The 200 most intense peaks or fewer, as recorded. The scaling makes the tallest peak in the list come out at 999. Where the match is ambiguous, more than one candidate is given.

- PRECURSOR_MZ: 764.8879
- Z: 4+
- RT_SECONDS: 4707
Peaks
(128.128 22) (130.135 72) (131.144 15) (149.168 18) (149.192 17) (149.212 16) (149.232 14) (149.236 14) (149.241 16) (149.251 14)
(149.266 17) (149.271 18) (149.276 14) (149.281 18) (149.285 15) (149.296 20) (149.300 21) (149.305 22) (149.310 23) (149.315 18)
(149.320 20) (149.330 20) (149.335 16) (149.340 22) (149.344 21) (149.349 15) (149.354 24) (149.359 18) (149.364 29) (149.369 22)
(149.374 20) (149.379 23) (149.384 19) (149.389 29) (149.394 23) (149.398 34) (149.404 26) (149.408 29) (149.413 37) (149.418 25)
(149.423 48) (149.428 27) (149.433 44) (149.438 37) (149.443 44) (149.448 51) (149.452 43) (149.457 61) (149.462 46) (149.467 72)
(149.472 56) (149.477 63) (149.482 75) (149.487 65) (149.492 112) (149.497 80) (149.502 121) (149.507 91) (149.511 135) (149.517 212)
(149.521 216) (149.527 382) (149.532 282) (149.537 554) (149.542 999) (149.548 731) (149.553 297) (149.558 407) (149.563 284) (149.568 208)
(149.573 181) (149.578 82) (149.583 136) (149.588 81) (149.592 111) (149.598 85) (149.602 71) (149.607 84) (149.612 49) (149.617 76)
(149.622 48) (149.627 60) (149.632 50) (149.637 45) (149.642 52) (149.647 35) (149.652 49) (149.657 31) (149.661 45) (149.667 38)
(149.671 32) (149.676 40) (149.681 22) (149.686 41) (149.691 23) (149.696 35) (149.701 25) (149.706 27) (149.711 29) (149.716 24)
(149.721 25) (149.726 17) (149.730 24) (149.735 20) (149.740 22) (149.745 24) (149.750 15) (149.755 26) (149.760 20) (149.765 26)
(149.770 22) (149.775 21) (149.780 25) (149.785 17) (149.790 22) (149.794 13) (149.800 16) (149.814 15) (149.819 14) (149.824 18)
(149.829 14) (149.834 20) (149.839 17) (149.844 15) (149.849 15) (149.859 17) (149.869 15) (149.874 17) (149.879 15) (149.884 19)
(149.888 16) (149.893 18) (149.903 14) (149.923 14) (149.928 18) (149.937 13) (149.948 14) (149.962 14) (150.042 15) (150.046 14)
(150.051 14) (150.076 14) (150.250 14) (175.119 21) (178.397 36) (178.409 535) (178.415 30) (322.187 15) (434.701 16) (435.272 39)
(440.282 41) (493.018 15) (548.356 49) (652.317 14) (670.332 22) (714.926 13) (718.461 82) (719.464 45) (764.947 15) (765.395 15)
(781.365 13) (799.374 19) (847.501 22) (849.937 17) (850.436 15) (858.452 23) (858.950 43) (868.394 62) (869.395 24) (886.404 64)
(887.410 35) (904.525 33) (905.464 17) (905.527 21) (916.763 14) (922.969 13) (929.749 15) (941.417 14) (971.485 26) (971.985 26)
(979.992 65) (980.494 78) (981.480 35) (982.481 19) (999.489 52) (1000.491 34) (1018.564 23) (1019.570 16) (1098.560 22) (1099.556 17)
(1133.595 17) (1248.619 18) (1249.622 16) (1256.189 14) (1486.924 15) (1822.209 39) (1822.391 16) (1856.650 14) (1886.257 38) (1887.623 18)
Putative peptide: [+304.2071]-FAHTNVESLVNEYDDNGEGIILFR
Confidence in the match: medium, 70%
Close rivals: -
Neutral mass: 3055.522 Da
Interpreted peaks:
y1 +R	175.119
y2 +F	322.187
y3 +L	435.272
y4 +I	548.356
y6 +GI	718.461
y7 +E	847.501
y8 +G	904.525
y9 +N	1018.564
y10 +D	1133.595
y11 +D	1248.619
reporter	128.128
reporter	130.135
reporter	131.144
y6 iso1	719.464
y8 iso1	905.527
y9 iso1	1019.570
y11 iso1	1249.622

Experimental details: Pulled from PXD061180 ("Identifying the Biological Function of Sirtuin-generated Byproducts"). Organism: Homo sapiens. The protease here was trypsin. The peptide ions were fragmented by HCD; the mass spectrometer was Orbitrap Fusion Lumos.